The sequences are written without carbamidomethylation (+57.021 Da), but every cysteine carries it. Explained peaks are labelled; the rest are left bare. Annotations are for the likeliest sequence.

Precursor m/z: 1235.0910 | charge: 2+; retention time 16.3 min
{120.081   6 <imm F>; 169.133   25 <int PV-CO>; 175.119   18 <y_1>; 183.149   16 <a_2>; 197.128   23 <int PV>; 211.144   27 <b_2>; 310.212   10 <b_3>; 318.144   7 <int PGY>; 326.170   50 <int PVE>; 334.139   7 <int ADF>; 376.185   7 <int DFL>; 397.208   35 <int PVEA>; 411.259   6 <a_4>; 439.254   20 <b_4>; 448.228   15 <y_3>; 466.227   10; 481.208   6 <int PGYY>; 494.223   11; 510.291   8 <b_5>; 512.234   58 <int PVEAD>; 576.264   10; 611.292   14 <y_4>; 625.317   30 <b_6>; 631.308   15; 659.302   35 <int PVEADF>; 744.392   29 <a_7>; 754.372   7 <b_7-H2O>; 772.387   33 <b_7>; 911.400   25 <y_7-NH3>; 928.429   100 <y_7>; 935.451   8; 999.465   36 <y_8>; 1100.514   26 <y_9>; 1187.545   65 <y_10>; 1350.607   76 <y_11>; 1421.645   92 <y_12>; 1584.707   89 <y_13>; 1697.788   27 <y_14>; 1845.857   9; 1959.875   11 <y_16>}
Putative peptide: IPVEADFLYAYSTAPGYYSWR
Certainty: confident
Chemical formula: C119H161N25O33
Theoretical neutral mass: 2468.1689 Da
Share of listed intensity explained: 94%
Precursor neutral mass: 2468.167 Da
Stretches of unproven order: I1-P2, P15-Y17, S19-W20

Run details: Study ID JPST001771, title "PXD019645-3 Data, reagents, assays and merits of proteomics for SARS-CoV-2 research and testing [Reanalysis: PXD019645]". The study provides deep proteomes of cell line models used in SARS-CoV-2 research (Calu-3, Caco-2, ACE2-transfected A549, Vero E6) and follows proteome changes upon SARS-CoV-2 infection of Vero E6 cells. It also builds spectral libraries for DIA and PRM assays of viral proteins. The proteins had been digested by trypsin. Recorded on Orbitrap Fusion Lumos.